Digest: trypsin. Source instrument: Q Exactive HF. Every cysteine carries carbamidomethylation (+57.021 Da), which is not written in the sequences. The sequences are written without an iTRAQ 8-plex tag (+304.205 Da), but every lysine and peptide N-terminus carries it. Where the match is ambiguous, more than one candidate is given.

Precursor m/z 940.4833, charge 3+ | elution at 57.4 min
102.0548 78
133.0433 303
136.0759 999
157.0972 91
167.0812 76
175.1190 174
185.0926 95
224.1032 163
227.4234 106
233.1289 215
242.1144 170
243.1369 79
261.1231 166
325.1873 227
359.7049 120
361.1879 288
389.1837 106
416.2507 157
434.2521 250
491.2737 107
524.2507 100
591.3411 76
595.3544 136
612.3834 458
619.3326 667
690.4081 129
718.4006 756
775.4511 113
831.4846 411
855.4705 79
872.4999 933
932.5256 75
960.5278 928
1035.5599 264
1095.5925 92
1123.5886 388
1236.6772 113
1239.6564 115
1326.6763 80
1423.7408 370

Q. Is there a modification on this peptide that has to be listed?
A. The answer is no.

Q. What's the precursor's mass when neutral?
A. 2818.428 Da, from (m/z − 1.00728) × 3.

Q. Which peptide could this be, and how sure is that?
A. EGQVLEYLCPSGFYPYPVQIR
Reliability: firm

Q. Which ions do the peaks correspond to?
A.
102.0548  immonium E
133.0433  immonium C(cam)
136.0759  immonium Y
157.0972  int PS-CO
167.0812  int PS-H2O
175.1190  y1
185.0926  int PS
224.1032  int PSG-H2O
233.1289  int YP-CO
242.1144  int PSG
261.1231  int YP
325.1873  int PVQ
389.1837  int PSGF
434.2521  b1
491.2737  b2
591.3411  a3
595.3544  y5-NH3
612.3834  y5
619.3326  b3
690.4081  a4
718.4006  b4
775.4511  y6
831.4846  b5
855.4705  y7-NH3
872.4999  y7
960.5278  b6
1035.5599  y8
1095.5925  a7
1123.5886  b7
1236.6772  b8
1239.6564  y10
1326.6763  y11
1423.7408  y12